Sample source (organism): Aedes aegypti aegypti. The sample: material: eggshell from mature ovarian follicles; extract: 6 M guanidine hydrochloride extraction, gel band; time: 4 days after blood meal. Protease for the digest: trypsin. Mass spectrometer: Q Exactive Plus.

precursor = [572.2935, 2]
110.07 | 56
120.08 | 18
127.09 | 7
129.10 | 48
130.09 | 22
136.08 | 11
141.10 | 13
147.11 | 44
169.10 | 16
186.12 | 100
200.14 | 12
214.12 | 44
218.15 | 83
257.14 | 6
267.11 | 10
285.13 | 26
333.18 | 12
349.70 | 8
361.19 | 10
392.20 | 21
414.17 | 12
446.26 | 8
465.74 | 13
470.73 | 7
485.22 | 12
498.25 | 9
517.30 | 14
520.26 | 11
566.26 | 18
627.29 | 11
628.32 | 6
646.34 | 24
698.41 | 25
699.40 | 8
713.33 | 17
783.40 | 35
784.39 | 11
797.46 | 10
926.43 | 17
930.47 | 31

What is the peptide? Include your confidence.
NVFHEAIDAK [almost certain, 99%]

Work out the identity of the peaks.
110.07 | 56 immonium H
120.08 | 18 immonium F
127.09 | 7 ?
129.10 | 48 y1-H2O
130.09 | 22 y1-NH3
136.08 | 11 ?
141.10 | 13 ?
147.11 | 44 y1
169.10 | 16 ?
186.12 | 100 a2
200.14 | 12 y2-H2O
214.12 | 44 b2
218.15 | 83 y2
257.14 | 6 int FH-CO
267.11 | 10 int HE
285.13 | 26 int FH
333.18 | 12 y3
349.70 | 8 ?
361.19 | 10 b3
392.20 | 21 y7++
414.17 | 12 int FHE
446.26 | 8 y4
465.74 | 13 y8++
470.73 | 7 ?
485.22 | 12 int FHEA
498.25 | 9 b4
517.30 | 14 y5
520.26 | 11 ?
566.26 | 18 ?
627.29 | 11 b5
628.32 | 6 ?
646.34 | 24 y6
698.41 | 25 ?
699.40 | 8 ?
713.33 | 17 ?
783.40 | 35 y7
784.39 | 11 ?
797.46 | 10 ?
926.43 | 17 b8
930.47 | 31 y8

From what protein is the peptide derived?
AAEL008829-PA (AaeL_AAEL008829, A0A1S4FKP5), residues 96 to 105.